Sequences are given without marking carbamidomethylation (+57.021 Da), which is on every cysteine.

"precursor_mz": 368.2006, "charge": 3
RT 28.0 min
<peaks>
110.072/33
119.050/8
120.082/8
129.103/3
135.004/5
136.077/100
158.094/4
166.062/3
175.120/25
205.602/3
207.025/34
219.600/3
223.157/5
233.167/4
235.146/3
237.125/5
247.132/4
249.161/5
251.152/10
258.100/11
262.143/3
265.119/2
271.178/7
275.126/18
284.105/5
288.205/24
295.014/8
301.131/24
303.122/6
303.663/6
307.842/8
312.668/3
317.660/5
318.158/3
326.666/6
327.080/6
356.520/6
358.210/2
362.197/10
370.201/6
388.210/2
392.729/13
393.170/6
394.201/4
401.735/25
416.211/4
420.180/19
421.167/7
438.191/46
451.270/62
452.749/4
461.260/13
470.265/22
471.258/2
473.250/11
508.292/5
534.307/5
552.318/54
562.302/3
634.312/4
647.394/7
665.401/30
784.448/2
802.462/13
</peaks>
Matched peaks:
110.072 → imm H
136.077 → imm Y
158.094 → y1-NH3
175.120 → y1
219.600 → b3++
223.157 → int. HL-CO
237.125 → int. TY-CO
247.132 → int. HH-CO
251.152 → int. HL
265.119 → int. TY
271.178 → y2-NH3
275.126 → int. HH
288.205 → y2
301.131 → b2
317.660 → b5-H2O++
326.666 → b5++
362.197 → parent-H2O+++
388.210 → int. HHL
392.729 → y6-H2O++
401.735 → y6++
420.180 → b3-H2O
438.191 → b3
451.270 → y3
461.260 → y7-H2O++
470.265 → y7++
534.307 → y4-H2O
552.318 → y4
634.312 → b5-H2O
647.394 → y5-H2O
665.401 → y5
784.448 → y6-H2O
802.462 → y6
Leading candidate: YHHLTYIR
Assignment confidence: 0.99
Alternatives: none found
Modifications: none
Chemical formula: C52H75N15O12
Theoretical neutral mass: 1101.5720 Da
Error: +7.2 ppm
Intensity explained: 76%
Organism: Homo sapiens
Stretches of unproven order: none

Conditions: The biological source of the sample is Homo sapiens. Spectra were acquired by HCD fragmentation.